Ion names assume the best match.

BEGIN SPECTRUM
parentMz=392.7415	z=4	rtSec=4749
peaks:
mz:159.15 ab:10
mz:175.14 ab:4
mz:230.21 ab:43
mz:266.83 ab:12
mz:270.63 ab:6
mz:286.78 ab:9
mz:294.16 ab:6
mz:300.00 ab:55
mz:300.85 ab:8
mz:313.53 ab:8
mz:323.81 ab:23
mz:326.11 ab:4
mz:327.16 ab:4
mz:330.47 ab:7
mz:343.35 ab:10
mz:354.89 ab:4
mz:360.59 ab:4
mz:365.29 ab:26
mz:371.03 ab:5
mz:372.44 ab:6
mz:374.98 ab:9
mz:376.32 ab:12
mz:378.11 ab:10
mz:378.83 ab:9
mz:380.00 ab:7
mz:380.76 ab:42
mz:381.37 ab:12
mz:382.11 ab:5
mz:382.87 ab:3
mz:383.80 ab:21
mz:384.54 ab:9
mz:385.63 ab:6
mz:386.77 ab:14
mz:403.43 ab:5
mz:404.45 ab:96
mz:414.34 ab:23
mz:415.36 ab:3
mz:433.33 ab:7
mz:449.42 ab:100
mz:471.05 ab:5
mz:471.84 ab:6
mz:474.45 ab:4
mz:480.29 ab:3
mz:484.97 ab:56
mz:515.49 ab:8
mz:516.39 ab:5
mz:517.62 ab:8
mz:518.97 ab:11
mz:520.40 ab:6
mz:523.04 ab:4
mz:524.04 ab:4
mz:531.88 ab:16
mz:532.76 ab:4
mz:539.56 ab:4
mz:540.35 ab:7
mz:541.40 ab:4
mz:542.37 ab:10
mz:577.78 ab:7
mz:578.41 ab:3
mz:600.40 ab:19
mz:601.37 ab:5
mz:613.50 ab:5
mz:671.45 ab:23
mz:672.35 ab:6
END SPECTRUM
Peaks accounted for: imm W at 159.15, y(2)^2 at 266.83, y(5)^3 at 300.00, b(1) at 343.35, y(1) at 376.32, y(4)^2 at 380.76, b(2) at 414.34, b(2) M+1 at 415.36, y(5)^2 at 449.42, y(6)^2 at 484.97, b(7)^2 at 518.97, b(3) at 600.40, b(3) M+1 at 601.37, y(8)^2 at 613.50, b(4) at 671.45, b(4) M+1 at 672.35
Ranked matches:
* [+229.1629]-IAWAHLDRK[+229.1629] 99%
Molecular formula: C67[13C]8H120N18[15N]2O16
Monoisotopic mass: 1566.9400 Da
Error: -2.0 ppm
Share of listed intensity explained: 44%
Backbone bonds with an ion: 7 of 8
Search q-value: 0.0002
Source protein: Transcription elongation factor, mitochondrial (TEFM, Q96QE5)
Observed mass: 1566.937 Da

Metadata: The sample material stems from Homo sapiens. Protease for the digest: trypsin. Mass spectrometer Orbitrap Fusion Lumos, fragmentation CID. Fragment tolerance: 0.5 m/z.